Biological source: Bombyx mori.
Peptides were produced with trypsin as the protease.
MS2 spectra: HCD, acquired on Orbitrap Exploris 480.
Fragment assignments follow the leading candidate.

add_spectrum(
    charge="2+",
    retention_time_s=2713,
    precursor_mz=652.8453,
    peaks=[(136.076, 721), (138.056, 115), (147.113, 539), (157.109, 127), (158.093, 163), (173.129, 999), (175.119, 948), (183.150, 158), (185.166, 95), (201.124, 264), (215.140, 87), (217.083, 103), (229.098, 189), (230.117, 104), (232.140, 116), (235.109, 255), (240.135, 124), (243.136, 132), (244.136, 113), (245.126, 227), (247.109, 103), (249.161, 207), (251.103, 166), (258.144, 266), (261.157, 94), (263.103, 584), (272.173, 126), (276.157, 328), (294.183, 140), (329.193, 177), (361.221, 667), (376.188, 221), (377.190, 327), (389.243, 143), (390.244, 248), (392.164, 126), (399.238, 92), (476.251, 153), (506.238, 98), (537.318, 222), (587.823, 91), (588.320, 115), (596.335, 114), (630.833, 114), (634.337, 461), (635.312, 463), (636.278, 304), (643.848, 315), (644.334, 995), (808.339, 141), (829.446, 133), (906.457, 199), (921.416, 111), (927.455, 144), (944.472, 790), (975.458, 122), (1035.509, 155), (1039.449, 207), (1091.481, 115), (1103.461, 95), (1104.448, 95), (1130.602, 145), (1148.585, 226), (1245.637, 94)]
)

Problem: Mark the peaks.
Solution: y1-H2O at 157.109, y1-NH3 at 158.093, y1 at 175.119, y2-NH3 at 245.126, y3 at 361.221, b3 at 399.238, y4 at 476.251, prec-H2O++ at 643.848, prec-NH3++ at 644.334, b7 at 829.446, y8 at 906.457, b8-NH3 at 927.455, b8 at 944.472, y9 at 1035.509, y10 at 1148.585

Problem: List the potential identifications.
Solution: RIESLTEDVSR
Probability correct: 0.99

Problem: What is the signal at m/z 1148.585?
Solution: That peak, m/z 1148.585, is y10: the last 10 residues (IESLTEDVSR), charge 1+.

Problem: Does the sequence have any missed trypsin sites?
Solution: It contains 1, located after R1.

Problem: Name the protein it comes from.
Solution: Cell division cycle 5-like protein (A0A8R2LXP2), residues 752 to 762.

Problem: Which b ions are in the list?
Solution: b3, b7 and b8.